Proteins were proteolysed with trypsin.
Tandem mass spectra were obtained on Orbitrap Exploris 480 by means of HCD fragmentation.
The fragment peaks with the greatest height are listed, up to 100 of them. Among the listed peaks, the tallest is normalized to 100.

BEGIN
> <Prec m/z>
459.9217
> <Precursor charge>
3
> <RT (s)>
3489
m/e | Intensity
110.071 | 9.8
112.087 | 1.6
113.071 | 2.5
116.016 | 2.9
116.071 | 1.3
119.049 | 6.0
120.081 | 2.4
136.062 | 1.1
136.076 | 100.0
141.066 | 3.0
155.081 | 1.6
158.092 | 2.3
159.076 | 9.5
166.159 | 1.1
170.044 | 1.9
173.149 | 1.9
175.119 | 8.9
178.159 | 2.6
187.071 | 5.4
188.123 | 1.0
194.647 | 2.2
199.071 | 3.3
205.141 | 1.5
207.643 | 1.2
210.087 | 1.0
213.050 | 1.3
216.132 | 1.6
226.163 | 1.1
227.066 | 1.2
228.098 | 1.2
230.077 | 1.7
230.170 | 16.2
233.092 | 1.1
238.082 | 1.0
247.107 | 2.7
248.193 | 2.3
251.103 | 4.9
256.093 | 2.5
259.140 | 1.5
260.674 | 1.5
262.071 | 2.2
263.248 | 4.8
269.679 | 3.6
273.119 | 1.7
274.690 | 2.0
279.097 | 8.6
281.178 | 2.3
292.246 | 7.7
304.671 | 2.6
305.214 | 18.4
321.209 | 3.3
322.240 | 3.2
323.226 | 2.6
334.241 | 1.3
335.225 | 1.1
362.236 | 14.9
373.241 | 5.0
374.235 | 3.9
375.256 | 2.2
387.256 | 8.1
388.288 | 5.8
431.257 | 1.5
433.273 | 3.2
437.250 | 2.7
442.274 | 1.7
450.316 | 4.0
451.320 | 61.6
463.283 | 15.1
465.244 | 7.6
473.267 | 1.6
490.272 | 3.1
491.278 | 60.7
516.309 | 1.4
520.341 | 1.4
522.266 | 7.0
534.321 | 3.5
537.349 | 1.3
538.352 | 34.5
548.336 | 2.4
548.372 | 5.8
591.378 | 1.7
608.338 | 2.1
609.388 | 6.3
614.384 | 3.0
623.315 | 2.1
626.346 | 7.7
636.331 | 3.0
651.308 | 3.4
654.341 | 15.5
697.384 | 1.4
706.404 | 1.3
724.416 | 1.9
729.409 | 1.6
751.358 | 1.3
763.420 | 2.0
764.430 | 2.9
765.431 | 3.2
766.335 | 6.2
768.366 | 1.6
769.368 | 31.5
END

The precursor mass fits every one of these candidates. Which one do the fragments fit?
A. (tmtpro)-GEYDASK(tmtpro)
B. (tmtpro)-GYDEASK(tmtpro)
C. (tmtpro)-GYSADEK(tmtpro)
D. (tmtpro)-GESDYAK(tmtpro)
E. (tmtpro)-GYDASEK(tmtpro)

Choice A, (tmtpro)-GEYDASK(tmtpro).

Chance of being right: 0.99
Fragment matches:
y1	451.32
y1^2	226.16
y2	538.35
y2^2	269.68
y3	609.39
y4	724.42
b1	362.24
b2	491.28
b3	654.34
b4	769.37
y2-18	520.34
y2-18^2	260.67
y3-18	591.38
y4-18	706.40
b2-18	473.27
b3-18	636.33
b4-18	751.36
a1	334.24
a2	463.28
a3	626.35
int. AS-18	141.07
int. AS	159.08
int. DA	187.07
int. YD-28	251.10
int. YD	279.10
Y immonium	136.08
whole tag	305.21